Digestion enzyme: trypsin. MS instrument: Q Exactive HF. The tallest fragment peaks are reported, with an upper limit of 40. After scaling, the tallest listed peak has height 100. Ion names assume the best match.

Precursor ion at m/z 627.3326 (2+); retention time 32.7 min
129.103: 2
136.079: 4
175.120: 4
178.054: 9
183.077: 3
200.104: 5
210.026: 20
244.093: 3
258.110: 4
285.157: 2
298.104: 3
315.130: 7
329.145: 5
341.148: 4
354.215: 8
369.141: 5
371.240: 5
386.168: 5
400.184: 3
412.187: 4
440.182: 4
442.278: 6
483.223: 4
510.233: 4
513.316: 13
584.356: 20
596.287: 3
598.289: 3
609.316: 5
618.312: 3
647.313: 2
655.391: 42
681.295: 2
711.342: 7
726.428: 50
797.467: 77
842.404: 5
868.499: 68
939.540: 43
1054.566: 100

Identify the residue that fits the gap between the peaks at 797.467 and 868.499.
The spacing of 71.032 matches alanine (A), whose residue mass is 71.037.

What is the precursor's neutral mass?
Taking the proton mass 1.00728 off the m/z and then multiplying by 2 gives 1252.651 Da.

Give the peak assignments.
175.120 (y1); 371.240 (y3); 442.278 (y4); 513.316 (y5); 584.356 (y6); 655.391 (y7); 726.428 (y8); 797.467 (y9); 868.499 (y10); 939.540 (y11); 1054.566 (y12); 200.104 (b2); 315.130 (b3); 386.168 (b4); 354.215 (y3-NH3); 183.077 (b2-NH3); 298.104 (b3-NH3); 369.141 (b4-NH3); 440.182 (b5-NH3); 510.233 (b6-H2O); 244.093 (int(QD)); 258.110 (int(DAA)); 285.157 (int(AAAA)); 329.145 (int(DAAA))

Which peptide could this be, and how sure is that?
AQDAAAAAAAAPVR, firm, 99%

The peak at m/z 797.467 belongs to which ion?
The ion observed at m/z 797.467 is y9. It represents the last 9 residues (AAAAAAPVR), charge 1+.

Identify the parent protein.
PPM-type phosphatase domain-containing protein (CHLRE_04g212300v5, A0A2K3DTX8), residues 773 to 786.

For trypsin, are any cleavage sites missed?
It has none.

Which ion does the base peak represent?
The ion y12 gives the peak at m/z 1054.566; it corresponds to the last 12 residues (DAAAAAAAAPVR), charge 1+.